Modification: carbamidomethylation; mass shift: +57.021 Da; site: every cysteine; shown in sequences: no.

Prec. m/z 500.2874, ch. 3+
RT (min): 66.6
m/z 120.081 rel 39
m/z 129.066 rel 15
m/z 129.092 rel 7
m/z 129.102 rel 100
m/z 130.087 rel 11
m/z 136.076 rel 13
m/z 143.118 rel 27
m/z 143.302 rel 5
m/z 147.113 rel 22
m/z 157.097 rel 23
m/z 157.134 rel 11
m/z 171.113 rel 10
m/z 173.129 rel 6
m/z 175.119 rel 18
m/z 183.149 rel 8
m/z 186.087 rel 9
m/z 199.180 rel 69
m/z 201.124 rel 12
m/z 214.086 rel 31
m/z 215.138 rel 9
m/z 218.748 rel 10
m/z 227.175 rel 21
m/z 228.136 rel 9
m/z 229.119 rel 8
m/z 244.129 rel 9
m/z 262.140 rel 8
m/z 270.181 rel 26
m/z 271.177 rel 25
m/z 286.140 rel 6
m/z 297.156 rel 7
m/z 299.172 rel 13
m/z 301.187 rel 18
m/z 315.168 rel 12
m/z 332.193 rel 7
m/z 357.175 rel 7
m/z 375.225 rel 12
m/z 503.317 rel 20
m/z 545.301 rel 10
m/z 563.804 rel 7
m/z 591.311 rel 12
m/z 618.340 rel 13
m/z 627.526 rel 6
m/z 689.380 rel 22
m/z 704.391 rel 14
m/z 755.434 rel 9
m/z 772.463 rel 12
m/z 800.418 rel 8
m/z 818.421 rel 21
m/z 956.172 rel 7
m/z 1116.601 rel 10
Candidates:
#1 GVLIAGGIEADKLDK (near certain, 99%)
Modified residues: none | Molecular formula: C66H115N17O22 | Precursor mass error: +0.1 ppm | Intensity explained: 44% | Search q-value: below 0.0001 | Protein match: DNA-directed RNA polymerase subunit beta (rpoB, B4EYU9) | Position in protein: 977-991 | Species: Proteus mirabilis
Fragment assignments: a2 = 129.102, y1-NH3 = 130.087, y1 = 147.113, b2 = 157.097, internal AGG = 186.087, internal GGI = 228.136, y2-H2O = 244.129, y2 = 262.140, b3 = 270.181, internal IAGG = 299.172, internal ADK = 315.168, internal GGIE = 357.175, y3 = 375.225, y4 = 503.317, y5 = 618.340, y6 = 689.380, y7-H2O = 800.418, y7 = 818.421, y11 = 1116.601

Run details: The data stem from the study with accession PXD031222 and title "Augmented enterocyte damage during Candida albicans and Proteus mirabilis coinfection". Species in the dataset: Candida albicans and Proteus mirabilis HI4320. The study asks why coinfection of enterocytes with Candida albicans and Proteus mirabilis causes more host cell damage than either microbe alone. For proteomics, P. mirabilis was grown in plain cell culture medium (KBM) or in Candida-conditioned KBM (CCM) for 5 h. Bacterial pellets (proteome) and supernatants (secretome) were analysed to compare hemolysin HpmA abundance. Sample details: strain: HI4320; medium: KBM cell culture medium; treatment: none (unconditioned medium); time: 5 h. Enzyme used for proteolysis: trypsin. The peptides were measured on Q Exactive HF.